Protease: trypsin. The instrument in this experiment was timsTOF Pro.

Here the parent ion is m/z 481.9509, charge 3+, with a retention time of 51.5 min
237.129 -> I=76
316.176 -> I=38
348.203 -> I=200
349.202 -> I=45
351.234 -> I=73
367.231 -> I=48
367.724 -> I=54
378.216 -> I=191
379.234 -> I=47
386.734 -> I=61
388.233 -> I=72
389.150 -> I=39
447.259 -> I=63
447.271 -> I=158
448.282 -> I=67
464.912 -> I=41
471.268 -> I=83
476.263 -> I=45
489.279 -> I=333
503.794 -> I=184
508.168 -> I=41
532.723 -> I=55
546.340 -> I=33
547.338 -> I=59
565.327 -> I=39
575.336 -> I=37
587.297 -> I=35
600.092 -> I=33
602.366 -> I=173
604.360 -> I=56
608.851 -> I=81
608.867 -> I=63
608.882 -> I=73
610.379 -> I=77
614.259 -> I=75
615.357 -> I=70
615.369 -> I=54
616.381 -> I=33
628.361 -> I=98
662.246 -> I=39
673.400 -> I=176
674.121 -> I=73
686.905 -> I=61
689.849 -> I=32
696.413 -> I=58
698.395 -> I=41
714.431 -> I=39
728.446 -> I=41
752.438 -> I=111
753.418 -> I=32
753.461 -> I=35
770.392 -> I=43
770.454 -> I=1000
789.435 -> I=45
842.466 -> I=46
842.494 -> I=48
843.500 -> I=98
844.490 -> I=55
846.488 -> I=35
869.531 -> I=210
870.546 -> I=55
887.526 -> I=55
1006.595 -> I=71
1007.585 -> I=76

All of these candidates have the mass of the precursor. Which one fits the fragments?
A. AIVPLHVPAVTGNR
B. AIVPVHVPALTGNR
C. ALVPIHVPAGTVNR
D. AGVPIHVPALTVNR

D, peptide AGVPIHVPALTVNR.

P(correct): 99%
Peak labels: 388.233 -> y3 | 489.279 -> y4 | 602.366 -> y5 | 673.400 -> y6 | 770.454 -> y7 | 869.531 -> y8 | 1006.595 -> y9 | 503.794 -> y9^2+ | 608.867 -> y11^2+ | 686.905 -> y13^2+ | 575.336 -> b6 | 842.494 -> b9 | 471.268 -> y4-18 | 752.438 -> y7-18 | 753.418 -> y7-17 | 547.338 -> a6 | 348.203 -> internal PIH | 447.271 -> internal VPIH | 615.369 -> internal PIHVPA